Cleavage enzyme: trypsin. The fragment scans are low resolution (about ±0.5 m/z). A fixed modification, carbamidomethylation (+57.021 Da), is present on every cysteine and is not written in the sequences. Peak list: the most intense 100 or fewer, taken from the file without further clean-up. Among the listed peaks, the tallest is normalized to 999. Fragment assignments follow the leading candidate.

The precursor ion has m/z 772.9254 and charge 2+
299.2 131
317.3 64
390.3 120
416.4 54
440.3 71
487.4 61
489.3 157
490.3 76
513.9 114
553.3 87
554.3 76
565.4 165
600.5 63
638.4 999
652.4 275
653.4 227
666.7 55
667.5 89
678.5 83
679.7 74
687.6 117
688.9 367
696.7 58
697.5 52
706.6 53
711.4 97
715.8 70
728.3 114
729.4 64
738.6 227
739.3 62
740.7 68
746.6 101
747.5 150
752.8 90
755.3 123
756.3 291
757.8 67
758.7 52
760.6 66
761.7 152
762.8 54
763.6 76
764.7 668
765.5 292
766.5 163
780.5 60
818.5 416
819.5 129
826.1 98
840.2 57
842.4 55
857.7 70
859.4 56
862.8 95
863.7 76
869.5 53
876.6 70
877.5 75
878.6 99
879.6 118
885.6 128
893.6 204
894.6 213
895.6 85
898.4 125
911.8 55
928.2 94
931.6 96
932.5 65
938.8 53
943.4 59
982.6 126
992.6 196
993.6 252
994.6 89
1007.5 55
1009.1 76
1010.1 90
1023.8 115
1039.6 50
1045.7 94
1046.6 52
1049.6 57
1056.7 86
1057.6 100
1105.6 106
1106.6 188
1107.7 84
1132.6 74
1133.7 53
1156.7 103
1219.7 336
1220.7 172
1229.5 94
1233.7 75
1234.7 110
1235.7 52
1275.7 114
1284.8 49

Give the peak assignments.
390.3 (y3+), 440.3 (b4+), 489.3 (y4+), 553.3 (b5+), 652.4 (y5+), 747.5 (y6-H2O+), 765.5 (y6+), 766.5 (y6+ isotope), 780.5 (b7+), 876.6 (b8-NH3+), 878.6 (y7+), 893.6 (b8+), 992.6 (y8+), 1039.6 (b9-NH3+), 1056.7 (b9+), 1105.6 (y9+), 1233.7 (y10+)

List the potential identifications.
DPVQLNLLYVQSR (99%)

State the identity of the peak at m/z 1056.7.
m/z 1056.7 is b9+: the first 9 residues (DPVQLNLLY), charge 1+.

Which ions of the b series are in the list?
b4, b5, b7, b8 and b9.